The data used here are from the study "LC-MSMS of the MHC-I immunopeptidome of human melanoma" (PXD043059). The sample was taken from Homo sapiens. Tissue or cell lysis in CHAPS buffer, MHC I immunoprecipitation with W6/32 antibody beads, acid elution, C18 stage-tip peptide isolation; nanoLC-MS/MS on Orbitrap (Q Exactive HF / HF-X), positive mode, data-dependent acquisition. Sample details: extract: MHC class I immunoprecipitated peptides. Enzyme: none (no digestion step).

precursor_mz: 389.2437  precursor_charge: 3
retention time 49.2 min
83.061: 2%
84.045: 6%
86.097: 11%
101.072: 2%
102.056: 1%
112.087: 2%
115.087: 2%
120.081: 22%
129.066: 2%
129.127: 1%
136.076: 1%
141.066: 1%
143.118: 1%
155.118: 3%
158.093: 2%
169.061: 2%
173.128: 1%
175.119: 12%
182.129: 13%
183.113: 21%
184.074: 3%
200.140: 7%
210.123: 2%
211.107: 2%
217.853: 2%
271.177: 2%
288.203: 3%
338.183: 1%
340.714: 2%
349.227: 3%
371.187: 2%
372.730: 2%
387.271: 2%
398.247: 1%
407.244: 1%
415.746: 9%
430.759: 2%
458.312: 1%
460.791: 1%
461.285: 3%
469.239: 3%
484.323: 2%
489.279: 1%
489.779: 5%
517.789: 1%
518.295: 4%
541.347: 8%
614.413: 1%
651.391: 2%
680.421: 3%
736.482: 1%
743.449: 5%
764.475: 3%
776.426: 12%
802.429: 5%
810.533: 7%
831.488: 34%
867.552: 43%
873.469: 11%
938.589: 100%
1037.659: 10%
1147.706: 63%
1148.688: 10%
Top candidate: QVAGLRGPVLR
Match confidence: 99%
Chemical formula: C51H92N18O13 | Calculated monoisotopic mass: 1164.7091 Da | Precursor error: +0.1 ppm | Intensity explained: 48% | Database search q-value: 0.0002 | Neutral mass: 1164.709 Da | Residues whose order the peaks leave open: none
What each peak is: 84.045: immonium Q-NH3 | 86.097: immonium L/I | 101.072: a1 | 112.087: immonium R-NH3 | 129.066: internal AG | 158.093: y1-NH3 | 175.119: y1 | 200.140: a2 | 210.123: b2-H2O | 211.107: b2-NH3 | 271.177: y5 2+ | 288.203: y2 | 338.183: b4-H2O | 340.714: y6-NH3 2+ | 349.227: y6 2+ | 387.271: y3 | 430.759: b9-H2O 2+ | 461.285: y9-NH3 2+ | 484.323: y4 | 541.347: y5 | 680.421: y6-NH3 | 810.533: y7 | 867.552: y8 | 938.589: y9 | 1037.659: y10